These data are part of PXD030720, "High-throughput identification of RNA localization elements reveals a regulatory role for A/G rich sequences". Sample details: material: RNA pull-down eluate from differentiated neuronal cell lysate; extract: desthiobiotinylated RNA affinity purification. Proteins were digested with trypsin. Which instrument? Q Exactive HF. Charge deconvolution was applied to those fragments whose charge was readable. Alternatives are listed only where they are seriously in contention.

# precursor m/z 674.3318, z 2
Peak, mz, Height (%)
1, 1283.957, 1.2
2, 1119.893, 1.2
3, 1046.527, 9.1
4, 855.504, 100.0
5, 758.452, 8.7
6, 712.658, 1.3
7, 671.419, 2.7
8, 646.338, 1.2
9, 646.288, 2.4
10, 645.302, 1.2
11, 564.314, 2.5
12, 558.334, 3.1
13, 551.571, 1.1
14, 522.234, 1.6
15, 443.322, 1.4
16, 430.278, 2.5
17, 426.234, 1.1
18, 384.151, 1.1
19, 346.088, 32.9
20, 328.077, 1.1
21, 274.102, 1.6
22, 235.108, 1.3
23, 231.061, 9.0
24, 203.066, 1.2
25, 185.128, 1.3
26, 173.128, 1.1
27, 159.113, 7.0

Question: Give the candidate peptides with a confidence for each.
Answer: DDDFPSLQAIAR
How sure: very high, 99%
Not ruled out: none found

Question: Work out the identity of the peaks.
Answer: [(185.128, "int(AI)"), (203.066, "a2"), (231.061, "b2"), (328.077, "b3-H2O"), (346.088, "b3"), (426.234, "int(PSLQ)"), (430.278, "y4"), (558.334, "y5"), (671.419, "y6"), (758.452, "y7"), (855.504, "y8")]

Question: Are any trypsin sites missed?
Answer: Count: 0.

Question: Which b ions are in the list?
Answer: b2 and b3.

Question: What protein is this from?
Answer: E3 ubiquitin-protein ligase ZNF598 (Znf598, Q80YR4), residues 894 to 905.

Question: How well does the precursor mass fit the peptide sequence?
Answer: We calculate m/z 674.3306, so the error is +1.8 ppm.